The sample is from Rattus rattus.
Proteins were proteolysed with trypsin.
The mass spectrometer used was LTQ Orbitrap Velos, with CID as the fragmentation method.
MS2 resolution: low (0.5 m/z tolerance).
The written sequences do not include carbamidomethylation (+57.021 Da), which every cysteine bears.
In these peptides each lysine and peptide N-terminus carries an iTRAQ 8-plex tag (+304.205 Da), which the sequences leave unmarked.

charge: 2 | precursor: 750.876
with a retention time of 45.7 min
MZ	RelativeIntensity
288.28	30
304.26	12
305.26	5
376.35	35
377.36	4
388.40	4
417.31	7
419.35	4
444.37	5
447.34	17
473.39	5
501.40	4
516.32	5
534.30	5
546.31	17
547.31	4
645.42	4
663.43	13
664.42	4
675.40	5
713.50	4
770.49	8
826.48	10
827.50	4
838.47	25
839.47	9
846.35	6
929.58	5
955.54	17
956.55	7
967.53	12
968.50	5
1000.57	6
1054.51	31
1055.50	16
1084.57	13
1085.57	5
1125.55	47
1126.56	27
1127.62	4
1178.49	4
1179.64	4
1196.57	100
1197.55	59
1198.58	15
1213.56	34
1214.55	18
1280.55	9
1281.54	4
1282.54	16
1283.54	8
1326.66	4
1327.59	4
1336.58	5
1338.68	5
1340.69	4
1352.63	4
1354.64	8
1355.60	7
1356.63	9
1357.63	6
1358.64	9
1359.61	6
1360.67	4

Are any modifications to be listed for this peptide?
No.

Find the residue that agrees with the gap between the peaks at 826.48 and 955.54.
The interval measures 129.06 and matches glutamate (E), residue mass 129.04.

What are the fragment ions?
* 1125.55 = y9
* 376.35 = b1
* 1213.56 = b8
* 1054.51 = y8
* 288.28 = y2
* 1126.56 = y9 iso1
* 838.47 = y6
* 1214.55 = b8 iso1
* 955.54 = b6
* 447.34 = b2
* 546.31 = y4
* 1055.50 = y8 iso1
* 663.43 = b4
* 1084.57 = b7
* 967.53 = y7
* 826.48 = b5
* 839.47 = y6 iso1
* 956.55 = b6 iso1
* 417.31 = y3
* 534.30 = b3
* 675.40 = y5
* 968.50 = y7 iso1
* 516.32 = b3-H2O
* 1085.57 = b7 iso1
* 547.31 = y4 iso1
* 1326.66 = b9
* 645.42 = b4-H2O
* 377.36 = b1 iso1
* 664.42 = b4 iso1
* 827.50 = b5 iso1
* 419.35 = a2

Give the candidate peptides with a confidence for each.
AASEYEEEIR
Reliability: 0.99
Close rivals: none close

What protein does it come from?
Sarcolemmal membrane-associated protein (Slmap, P0C219, Rattus norvegicus), residues 650 to 659.

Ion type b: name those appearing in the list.
b1, b2, b3, b4, b5, b6, b7, b8 and b9.